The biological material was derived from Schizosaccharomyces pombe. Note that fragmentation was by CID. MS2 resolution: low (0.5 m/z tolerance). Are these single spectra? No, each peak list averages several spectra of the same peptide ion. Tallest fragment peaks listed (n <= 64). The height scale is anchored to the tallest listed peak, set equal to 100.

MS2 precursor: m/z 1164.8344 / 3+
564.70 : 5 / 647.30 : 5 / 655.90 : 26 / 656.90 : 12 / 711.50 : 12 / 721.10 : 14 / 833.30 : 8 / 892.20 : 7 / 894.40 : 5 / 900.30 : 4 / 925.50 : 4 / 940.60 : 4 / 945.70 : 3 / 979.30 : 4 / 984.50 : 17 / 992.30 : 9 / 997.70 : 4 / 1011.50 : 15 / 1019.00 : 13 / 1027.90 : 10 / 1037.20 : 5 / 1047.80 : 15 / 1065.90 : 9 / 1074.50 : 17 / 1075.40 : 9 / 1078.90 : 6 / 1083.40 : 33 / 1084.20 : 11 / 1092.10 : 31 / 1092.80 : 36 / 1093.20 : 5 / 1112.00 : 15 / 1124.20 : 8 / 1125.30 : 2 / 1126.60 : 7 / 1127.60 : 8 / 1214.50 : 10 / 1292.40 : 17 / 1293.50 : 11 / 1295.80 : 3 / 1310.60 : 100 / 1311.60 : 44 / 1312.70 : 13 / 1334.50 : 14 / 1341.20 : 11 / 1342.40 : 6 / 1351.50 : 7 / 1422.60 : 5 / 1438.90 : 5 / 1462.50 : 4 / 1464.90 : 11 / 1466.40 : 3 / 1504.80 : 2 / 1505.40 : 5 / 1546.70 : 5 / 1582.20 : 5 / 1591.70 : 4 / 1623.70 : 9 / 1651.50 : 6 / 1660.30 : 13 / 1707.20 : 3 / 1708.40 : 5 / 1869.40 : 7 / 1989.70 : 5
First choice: FTRPSDEYESEYSDYNAQPSDANNFYNLR [99%]
Modifications: none
Elemental formula: C152H210N40O56
Calculated mass: 3491.4814 Da
From protein: 1,3-beta-glucan synthase component bgs4 (bgs4, O74475)
Residues the ladder does not order: F1-E7, Y8-Y12, D14-Y15, P19-S20, N24-F25, Y26-R29
Matched peaks:
1310.60  y11
1311.60  y11 isotope
1083.40  b18-H2O++ or b18-NH3++
1092.10  b18++
655.90  y11++
1011.50  y8
1334.50  b23++
1019.00  b17-H2O++
1464.90  b25++
1027.90  b17++
1623.70  y14
992.30  b16++
833.30  b7
1126.60  y9
1438.90  y12
940.60  y7
1591.70  b13
1504.80  b12